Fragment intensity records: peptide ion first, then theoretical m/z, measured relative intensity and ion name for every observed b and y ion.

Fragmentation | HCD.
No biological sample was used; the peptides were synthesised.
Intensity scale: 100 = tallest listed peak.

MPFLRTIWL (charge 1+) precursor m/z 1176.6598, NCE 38
229.101	12	b2
318.181	12	y2
376.169	100	b3
489.253	19	b4
645.354	22	b5
746.402	11	b6
1045.565	23	b8

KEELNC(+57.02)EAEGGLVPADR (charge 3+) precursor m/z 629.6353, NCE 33
175.119	26	y1
181.095	2	y3++
229.622	18	y4++
258.145	2	b2
279.156	3	y5++
290.146	3	y2
307.661	2	b5++
361.183	6	y3
387.187	3	b3
387.676	3	b6++
452.197	1	b7++
458.236	100	y4
487.716	1	b8++
500.271	6	b4
552.237	1	b9++
557.304	26	y5
614.314	5	b5
670.388	7	y6
727.410	11	y7
774.345	4	b6
784.431	31	y8
903.388	7	b7
913.474	9	y9
974.425	7	b8
984.511	5	y10
1103.467	3	b9
1217.510	8	b11
1330.594	3	b12

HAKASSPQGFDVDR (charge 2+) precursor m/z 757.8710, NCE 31
175.119	24	y1
209.103	100	b2
337.198	15	b3
389.214	13	y3
408.235	18	b4
495.267	5	b5
504.241	3	y4
582.299	11	b6
653.823	50	y12++
689.341	23	y13++
708.331	5	y6
933.442	39	y8
1020.474	18	y9
1107.506	42	y10
1178.544	60	y11
1306.639	55	y12
1340.623	11	b13
1377.676	16	y13

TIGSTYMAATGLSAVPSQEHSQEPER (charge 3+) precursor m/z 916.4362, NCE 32
175.119	5	y1
215.139	16	b2
272.160	9	b3
359.193	3	b4
401.214	18	y3
441.707	1	y7++
460.240	1	b5
506.228	1	y8++
530.257	5	y4
570.257	2	y9++
613.773	4	y10++
623.304	1	b6
658.315	4	y5
662.300	42	y11++
711.834	6	y12++
745.348	11	y6
747.353	3	y13++
754.344	1	b7
790.869	6	y14++
825.381	1	b8
847.411	1	y15++
875.921	5	y16++
882.406	13	y7
896.418	1	b9
926.445	4	y17++
961.964	5	y18++
997.482	5	y19++
1011.449	6	y8
1045.497	1	b21++
1054.487	2	b11
1063.003	3	y20++
1139.508	3	y9
1144.534	3	y21++
1226.540	5	y10
1267.085	2	y24++
1323.592	100	y11
1422.661	9	y12
1424.709	1	b15
1493.698	6	y13
1580.730	9	y14
1693.814	1	y15
1750.835	4	y16
1851.883	2	y17
1922.920	1	y18

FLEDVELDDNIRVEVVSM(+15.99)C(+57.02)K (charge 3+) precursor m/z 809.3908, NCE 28
147.113	26	y1
261.160	58	b2
505.229	28	b4
541.211	10	y4
790.874	31	y13++
847.416	52	y14++
911.937	100	y15++
961.471	49	y16++
986.997	13	b17++
1018.985	44	y17++
1083.506	100	y18++

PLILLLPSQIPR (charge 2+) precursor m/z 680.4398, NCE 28
175.119	5	y1
211.144	54	b2
272.172	8	y2
324.228	38	b3
437.312	32	b4
550.396	45	b5
663.480	25	b6
697.399	100	y6
810.483	47	y7
923.567	27	y8
1036.651	26	y9
1149.735	15	y10

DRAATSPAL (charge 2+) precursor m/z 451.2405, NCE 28
132.102	34	y1
203.139	2	y2
272.135	1	b2
300.192	26	y3
301.648	2	b6++
350.175	7	b7++
385.693	3	b8++
387.224	2	y4
414.210	2	b4
515.257	7	b5
602.289	100	b6
699.342	1	b7
770.379	75	b8

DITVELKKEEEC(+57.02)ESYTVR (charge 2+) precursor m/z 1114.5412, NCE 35
175.119	37	y1
229.118	68	b2
274.187	7	y2
330.166	100	b3
375.235	6	y3
429.234	13	b4
538.298	5	y4
558.277	13	b5
625.330	18	y5
715.317	3	y11++
754.373	4	y6
779.364	3	y12++
835.906	1	y13++
914.404	10	y7
927.551	1	b8
1043.446	8	y8

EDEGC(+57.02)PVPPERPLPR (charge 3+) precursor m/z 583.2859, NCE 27
175.119	2	y1
245.077	3	b2
374.119	1	b3
432.756	2	y7++
481.283	39	y8++
530.817	3	y9++
579.343	100	y10++
591.172	2	b5
638.410	1	y5
659.358	7	y11++
687.869	18	y12++
752.390	7	y13++
809.904	3	y14++
961.558	1	y8

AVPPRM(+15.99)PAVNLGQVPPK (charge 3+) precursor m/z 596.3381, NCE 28
147.113	7	y1
171.113	19	b2
244.166	9	y2
268.166	2	b3
334.681	1	b6++
341.218	52	y3
383.207	12	b7++
418.726	2	b8++
440.287	3	y4
511.803	1	y10++
525.282	4	b10++
560.330	2	y11++
625.367	21	y6
668.355	1	b6
711.898	1	y13++
738.451	7	y7
760.424	23	y14++
765.408	6	b7
772.424	5	b15++
808.951	100	y15++
852.494	18	y8
951.562	6	y9